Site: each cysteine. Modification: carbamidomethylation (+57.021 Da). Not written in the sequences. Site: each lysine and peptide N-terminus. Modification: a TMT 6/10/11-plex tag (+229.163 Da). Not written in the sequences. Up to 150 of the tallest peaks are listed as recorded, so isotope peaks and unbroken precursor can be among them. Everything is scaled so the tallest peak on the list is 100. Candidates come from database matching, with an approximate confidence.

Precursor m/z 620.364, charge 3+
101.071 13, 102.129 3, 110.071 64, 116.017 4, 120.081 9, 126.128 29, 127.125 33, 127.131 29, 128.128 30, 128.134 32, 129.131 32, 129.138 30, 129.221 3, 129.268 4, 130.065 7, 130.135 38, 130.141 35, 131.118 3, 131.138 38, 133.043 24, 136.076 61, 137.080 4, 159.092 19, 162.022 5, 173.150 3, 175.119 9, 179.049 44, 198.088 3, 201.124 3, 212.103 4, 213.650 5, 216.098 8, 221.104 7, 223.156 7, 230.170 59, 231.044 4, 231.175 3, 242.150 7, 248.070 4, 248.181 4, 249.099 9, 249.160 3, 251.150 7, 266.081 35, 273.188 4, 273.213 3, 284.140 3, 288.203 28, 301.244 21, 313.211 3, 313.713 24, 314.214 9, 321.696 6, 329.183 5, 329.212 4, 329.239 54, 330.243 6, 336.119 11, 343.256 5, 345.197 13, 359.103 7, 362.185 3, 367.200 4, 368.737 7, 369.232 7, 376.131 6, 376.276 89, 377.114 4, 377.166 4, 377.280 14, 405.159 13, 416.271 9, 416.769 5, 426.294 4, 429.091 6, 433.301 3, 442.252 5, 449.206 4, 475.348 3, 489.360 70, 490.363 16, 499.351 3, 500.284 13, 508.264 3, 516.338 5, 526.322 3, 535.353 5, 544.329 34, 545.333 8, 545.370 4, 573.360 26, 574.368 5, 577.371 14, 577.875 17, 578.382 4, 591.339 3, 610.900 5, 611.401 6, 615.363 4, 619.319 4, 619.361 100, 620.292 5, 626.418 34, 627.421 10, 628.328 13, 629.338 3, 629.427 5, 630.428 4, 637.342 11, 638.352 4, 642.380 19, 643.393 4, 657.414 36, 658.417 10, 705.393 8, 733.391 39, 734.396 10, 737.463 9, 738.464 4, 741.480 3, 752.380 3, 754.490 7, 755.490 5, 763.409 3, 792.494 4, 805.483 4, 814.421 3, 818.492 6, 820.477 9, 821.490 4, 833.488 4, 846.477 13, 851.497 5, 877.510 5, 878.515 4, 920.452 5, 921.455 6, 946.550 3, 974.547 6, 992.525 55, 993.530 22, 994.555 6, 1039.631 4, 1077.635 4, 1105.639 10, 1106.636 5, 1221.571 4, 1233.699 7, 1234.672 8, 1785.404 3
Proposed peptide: VSQLYGDLQHLK [firm, 99%]
Calculated mass: 1858.0718 Da
Explained intensity: 57%
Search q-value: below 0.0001
From protein: Succinate dehydrogenase [ubiquinone] flavoprotein subunit, mitochondrial (Sdha, Q920L2)
Measured neutral mass: 1858.070 Da
Order taken from the database: G6-D7, L8-Q9
Assigned peaks:
  101.071 imm(Q)
  110.071 imm(H)
  126.128 reporter
  127.125 reporter
  127.131 reporter
  128.128 reporter
  128.134 reporter
  129.131 reporter
  129.138 reporter
  130.135 reporter
  130.141 reporter
  131.138 reporter
  136.076 imm(Y)
  137.080 imm(Y) M+1
  198.088 internal-SQ-H2O
  216.098 internal-SQ
  223.156 internal-HL-CO
  230.170 tag ion
  231.175 tag ion M+1
  242.150 internal-QL
  251.150 internal-HL
  301.244 a1
  313.713 y3++
  314.214 y3++ M+1
  329.183 internal-SQL
  329.239 b1
  330.243 b1 M+1
  336.119 internal-YGD
  369.232 y4-NH3++
  376.276 y1
  377.280 y1 M+1
  416.271 b2
  449.206 internal-LYGD
  489.360 y2
  490.363 y2 M+1
  516.338 a3
  526.322 b3-H2O
  544.329 b3
  545.333 b3 M+1
  626.418 y3
  627.421 y3 M+1
  657.414 b4
  658.417 b4 M+1
  820.477 b5
  992.525 b7
  993.530 b7 M+1

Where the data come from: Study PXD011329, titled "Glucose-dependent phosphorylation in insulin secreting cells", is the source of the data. organism=Rattus norvegicus. Experimental condition: strain: INS-1E; material: cell lysate; medium: Krebs-Ringer bicarbonate HEPES buffer; multiplexed conditions: high glucose 16.7 mM and low glucose 2.5 mM at 5, 30 and 60 min. Digestion: trypsin. The instrument used was LTQ Orbitrap Elite.